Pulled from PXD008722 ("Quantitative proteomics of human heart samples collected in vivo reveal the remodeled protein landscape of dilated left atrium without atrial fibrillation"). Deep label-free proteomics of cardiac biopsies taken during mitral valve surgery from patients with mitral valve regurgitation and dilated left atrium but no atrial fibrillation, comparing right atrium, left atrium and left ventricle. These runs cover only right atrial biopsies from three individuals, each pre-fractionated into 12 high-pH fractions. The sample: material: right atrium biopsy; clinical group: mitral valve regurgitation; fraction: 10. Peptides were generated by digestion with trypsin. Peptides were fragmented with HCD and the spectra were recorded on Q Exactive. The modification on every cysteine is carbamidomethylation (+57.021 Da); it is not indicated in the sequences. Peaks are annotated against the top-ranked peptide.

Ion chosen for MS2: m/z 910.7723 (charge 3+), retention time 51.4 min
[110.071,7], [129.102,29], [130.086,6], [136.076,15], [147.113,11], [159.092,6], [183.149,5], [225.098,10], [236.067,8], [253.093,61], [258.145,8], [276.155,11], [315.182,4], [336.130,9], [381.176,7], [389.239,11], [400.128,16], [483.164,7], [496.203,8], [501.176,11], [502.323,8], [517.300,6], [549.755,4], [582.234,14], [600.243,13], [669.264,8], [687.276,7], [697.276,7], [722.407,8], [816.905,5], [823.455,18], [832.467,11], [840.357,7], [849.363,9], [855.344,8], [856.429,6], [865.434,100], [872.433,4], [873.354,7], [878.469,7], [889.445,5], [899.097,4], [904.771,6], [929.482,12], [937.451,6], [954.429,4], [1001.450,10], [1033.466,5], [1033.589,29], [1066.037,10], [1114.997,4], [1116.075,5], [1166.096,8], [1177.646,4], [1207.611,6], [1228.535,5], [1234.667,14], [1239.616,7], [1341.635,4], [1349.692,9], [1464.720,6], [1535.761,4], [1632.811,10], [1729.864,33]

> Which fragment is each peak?
  110.071 H immonium
  129.102 y1-H2O
  130.086 y1-NH3
  136.076 Y immonium
  147.113 y1
  159.092 W immonium
  225.098 a2
  253.093 b2
  258.145 y2-H2O
  276.155 y2
  315.182 internal WK
  336.130 b3-CH4SO
  381.176 internal PPAD
  389.239 y3
  400.128 b3
  483.164 b4-H2O
  496.203 internal PPADD
  501.176 b4
  502.323 y4
  517.300 y9^2
  549.755 b9^2
  582.234 b5-H2O
  600.243 b5
  669.264 b6-H2O
  687.276 b6
  722.407 y6
  816.905 y16^2
  823.455 y7
  840.357 b16-H2O^2
  849.363 b16^2
  855.344 b7-H2O
  856.429 y17-H2O^2
  865.434 y17^2
  872.433 y24^3
  873.354 b7
  889.445 parent-CH4SO^3
  904.771 parent-H2O^3
  929.482 y18^2
  937.451 b8-CH4SO
  954.429 b18^2
  1001.450 b8
  1033.466 b20^2
  1033.589 y9
  1066.037 y20^2
  1114.997 b21^2
  1166.096 y22^2
  1177.646 y11
  1207.611 y23-CH4SO^2
  1234.667 y12
  1239.616 y23^2
  1349.692 y13
  1464.720 y14
  1535.761 y15
  1632.811 y16
  1729.864 y17

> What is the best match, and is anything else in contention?
1. DHM[Oxidation]TVSWKPPADDGGSPITGYLLEK | 0.99